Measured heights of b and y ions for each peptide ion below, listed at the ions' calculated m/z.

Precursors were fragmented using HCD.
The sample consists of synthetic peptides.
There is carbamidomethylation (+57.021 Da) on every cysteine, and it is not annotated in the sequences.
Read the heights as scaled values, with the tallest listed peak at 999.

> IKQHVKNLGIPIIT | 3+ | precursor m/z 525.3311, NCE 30
120.066 569 y1
233.150 290 y2
242.186 50 b2
370.245 40 b3
443.286 30 y4
481.301 30 b8(2+)
507.304 40 b4
509.811 80 b9(2+)
566.353 659 b10(2+)
606.372 140 b5
614.880 739 b11(2+)
671.422 999 b12(2+)
727.964 110 b13(2+)
961.594 10 b8
1018.616 20 b9
1131.700 140 b10

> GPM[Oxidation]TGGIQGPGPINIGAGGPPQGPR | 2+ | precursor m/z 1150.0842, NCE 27
175.119 30 y1
272.172 90 y2
302.117 50 b3
329.193 190 y3
403.165 70 b4
457.252 40 y4
460.186 60 b5
517.208 50 b6
554.305 60 y5
630.292 270 b7
651.357 400 y6
708.379 180 y7
742.902 90 y16(2+)
758.350 490 b8
765.400 380 y8
771.413 110 y17(2+)
815.372 290 b9
835.442 110 y18(2+)
836.437 180 y9
893.459 789 y10
912.424 20 b10
920.495 70 y20(2+)
949.006 60 y21(2+)
969.446 80 b11
999.529 90 y22(2+)
1006.543 230 y11
1073.047 30 y23(2+)
1120.586 509 y12
1121.573 270 y24(2+)
1179.583 170 b13
1233.670 20 y13
1293.626 80 b14
1330.723 220 y14
1387.744 90 y15
1406.710 160 b15
1463.731 20 b16
1484.797 709 y16
1534.768 50 b17
1541.818 999 y17
1591.790 30 b18
1648.811 70 b19
1669.877 400 y18
1782.961 50 y19
1839.982 50 y20
1897.004 50 y21
1970.975 20 b22

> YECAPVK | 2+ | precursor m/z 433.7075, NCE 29
147.113 280 y1
246.181 40 y2
287.655 10 y5(2+)
293.113 240 b2
343.234 829 y3
414.271 230 y4
453.144 70 b3
524.181 30 b4
574.302 999 y5
621.234 10 b5
703.344 749 y6

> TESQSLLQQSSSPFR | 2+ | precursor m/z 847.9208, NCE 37
175.119 250 y1
231.098 659 b2
318.130 130 b3
322.187 30 y2
419.240 440 y3
446.188 40 b4
506.272 280 y4
533.220 60 b5
593.304 250 y5
646.304 40 b6
680.336 589 y6
759.388 10 b7
808.395 609 y7
936.453 989 y8
1015.505 20 b9
1049.537 999 y9
1162.621 410 y10
1249.654 639 y11
1377.712 70 y12
1464.744 180 y13

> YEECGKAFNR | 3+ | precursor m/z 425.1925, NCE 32
175.119 250 y1
289.162 156 y2
293.113 94 b2
318.185 62 y5(2+)
346.696 125 y6(2+)
426.711 624 y7(2+)
436.230 437 y3
491.232 219 y8(2+)
507.267 999 y4
555.753 281 y9(2+)
635.362 156 y5
692.384 500 y6
852.414 187 y7

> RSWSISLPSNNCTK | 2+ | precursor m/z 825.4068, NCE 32
147.113 130 y1
244.140 20 b2
248.160 150 y2
408.191 150 y3
430.220 40 b3
464.256 20 b8(2+)
517.252 60 b4
522.234 100 y4
621.815 40 b11(2+)
630.336 160 b5
636.277 50 y5
701.830 30 b12(2+)
717.368 180 b6
723.309 60 y6
820.362 699 y7
830.452 999 b7
927.505 30 b8
933.446 80 y8
1014.537 110 b9
1020.478 80 y9
1128.580 140 b10
1242.623 140 b11
1402.653 70 b12
1503.701 40 b13

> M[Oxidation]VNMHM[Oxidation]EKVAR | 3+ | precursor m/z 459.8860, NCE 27
175.119 60 y1
246.156 40 y2
247.111 110 b2
345.224 100 y3
361.154 40 b3
375.202 90 y6(2+)
443.732 250 y7(2+)
473.319 60 y4
509.252 180 y8(2+)
517.217 10 b8(2+)
566.273 999 y9(2+)
602.362 70 y5
615.808 260 y10(2+)
749.397 50 y6
886.456 10 y7

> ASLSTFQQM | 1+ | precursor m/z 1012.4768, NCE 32
150.058 790 y1
159.076 194 b2
272.160 328 b3
278.117 999 y2
359.193 373 b4
406.175 194 y3
460.240 224 b5
607.309 209 b6
735.367 209 b7
863.426 89 b8

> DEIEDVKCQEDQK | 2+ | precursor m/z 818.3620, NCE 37
147.113 120 y1
245.077 999 b2
275.171 130 y2
358.161 370 b3
390.198 60 y3
468.216 40 y7(2+)
487.203 60 b4
517.750 20 y8(2+)
519.241 70 y4
575.264 30 y9(2+)
602.230 90 b5
647.299 60 y5
681.280 20 b11(2+)
807.330 260 y6
935.425 170 y7
989.424 30 b8
1034.494 130 y8
1149.521 110 y9
1278.563 110 y10
1361.553 20 b11

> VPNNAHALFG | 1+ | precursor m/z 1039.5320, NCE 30
197.128 30 b2
425.214 70 b4
496.251 280 b5
544.288 320 y5
615.325 70 y6
633.310 639 b6
704.347 999 b7
729.368 90 y7
817.432 689 b8
843.411 40 y8
940.464 180 y9
964.500 300 b9

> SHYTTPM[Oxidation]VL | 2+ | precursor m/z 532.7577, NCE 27
132.102 150 y1
225.098 140 b2
231.170 310 y2
344.158 480 b6(2+)
378.206 20 y3
388.162 90 b3
417.676 460 b7(2+)
467.210 50 b8(2+)
475.258 180 y4
489.209 60 b4
576.306 10 y5
590.257 460 b5
687.310 30 b6
834.345 999 b7
933.413 180 b8